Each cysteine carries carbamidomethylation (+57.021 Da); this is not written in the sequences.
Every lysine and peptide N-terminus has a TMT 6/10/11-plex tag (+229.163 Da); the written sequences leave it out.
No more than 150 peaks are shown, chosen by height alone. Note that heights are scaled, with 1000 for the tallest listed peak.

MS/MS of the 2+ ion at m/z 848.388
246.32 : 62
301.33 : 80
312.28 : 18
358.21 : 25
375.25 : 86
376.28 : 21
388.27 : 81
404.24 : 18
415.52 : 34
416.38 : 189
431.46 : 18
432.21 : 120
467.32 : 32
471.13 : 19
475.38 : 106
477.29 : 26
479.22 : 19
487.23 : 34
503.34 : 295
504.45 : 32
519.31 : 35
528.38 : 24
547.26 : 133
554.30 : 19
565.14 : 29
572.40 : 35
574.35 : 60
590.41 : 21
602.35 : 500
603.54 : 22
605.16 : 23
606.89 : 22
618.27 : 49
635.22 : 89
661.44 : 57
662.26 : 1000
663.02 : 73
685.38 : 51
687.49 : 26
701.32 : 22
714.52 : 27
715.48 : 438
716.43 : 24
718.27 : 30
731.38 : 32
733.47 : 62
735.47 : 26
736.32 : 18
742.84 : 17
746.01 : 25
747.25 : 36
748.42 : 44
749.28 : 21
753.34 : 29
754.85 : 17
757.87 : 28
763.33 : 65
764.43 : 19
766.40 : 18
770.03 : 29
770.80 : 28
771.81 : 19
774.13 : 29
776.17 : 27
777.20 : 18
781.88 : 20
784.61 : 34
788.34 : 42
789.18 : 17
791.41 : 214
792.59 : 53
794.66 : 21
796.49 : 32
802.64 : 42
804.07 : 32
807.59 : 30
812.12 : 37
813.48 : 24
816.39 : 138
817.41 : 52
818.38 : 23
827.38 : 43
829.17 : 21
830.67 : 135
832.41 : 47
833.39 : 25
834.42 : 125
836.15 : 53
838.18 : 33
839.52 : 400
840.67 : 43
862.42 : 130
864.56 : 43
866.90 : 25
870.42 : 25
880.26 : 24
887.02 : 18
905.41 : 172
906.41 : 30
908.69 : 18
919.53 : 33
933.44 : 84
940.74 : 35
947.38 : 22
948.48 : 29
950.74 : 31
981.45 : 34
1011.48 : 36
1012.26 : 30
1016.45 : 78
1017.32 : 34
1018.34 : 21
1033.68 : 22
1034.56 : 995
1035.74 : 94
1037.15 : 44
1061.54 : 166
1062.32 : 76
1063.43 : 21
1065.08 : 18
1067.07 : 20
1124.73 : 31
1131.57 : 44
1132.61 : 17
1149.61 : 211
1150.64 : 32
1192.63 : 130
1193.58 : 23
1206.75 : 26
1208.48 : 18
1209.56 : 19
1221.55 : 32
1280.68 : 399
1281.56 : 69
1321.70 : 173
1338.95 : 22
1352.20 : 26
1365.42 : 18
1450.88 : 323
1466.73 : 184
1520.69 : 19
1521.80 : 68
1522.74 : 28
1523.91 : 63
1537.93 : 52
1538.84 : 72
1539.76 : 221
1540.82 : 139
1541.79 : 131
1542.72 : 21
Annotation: {"246.32": "y2 +AR", "375.25": "y3 +E", "635.22": "y5 +ME", "834.42": "y7 +AQ", "905.41": "y8 +A", "1034.56": "y9 +E", "1149.61": "y10 +D", "1280.68": "y11 +M", "416.38": "b1 +W", "547.26": "b2 +M", "662.26": "b3 +D", "791.41": "b4 +E", "862.42": "b5 +A", "933.44": "b6 +A", "1061.54": "b7 +Q", "1192.63": "b8 +M", "1321.70": "b9 +E", "1450.88": "b10 +E", "1521.80": "b11 +A", "358.21": "y3-NH3", "816.39": "y7-H2O", "1016.45": "y9-H2O", "1131.57": "y10-H2O", "388.27": "a1", "519.31": "a2", "839.52": "precursor-H2O++", "376.28": "y3 13C", "792.59": "b4 13C", "906.41": "y8 13C", "1017.32": "y9-H2O 13C", "1035.74": "y9 13C", "1150.64": "y10 13C", "1193.58": "b8 13C", "1281.56": "y11 13C", "1522.74": "b11 13C"}
Top candidate: WMDEAAQMEEAR (firm)
Mods: only the fixed ones; Elemental formula: C68[13C]4H111N18[15N]O24S2; Monoisotopic mass: 1694.7595 Da; Share of listed intensity explained: 52%; From protein: Importin subunit alpha-1a (PAPYR_1830, A0ABQ8UVE2); Location: 1057-1068; Organism: Paratrimastix pyriformis; Measured neutral mass: 1694.761 Da; Residues the ladder does not order: none

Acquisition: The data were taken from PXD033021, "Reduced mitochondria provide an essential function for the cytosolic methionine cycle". Taxonomy: Paratrimastix pyriformis. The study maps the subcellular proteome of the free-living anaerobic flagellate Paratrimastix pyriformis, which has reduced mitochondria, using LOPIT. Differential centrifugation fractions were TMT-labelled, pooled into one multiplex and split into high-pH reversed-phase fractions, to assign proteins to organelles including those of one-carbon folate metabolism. Sample conditions: material: cells; tmt channels: differential centrifugation subcellular fractions (LOPIT). The digesting enzyme was trypsin. Spectra from Orbitrap Fusion, fragmentation method CID. Fragment masses are of low resolution, good to about 0.5 m/z.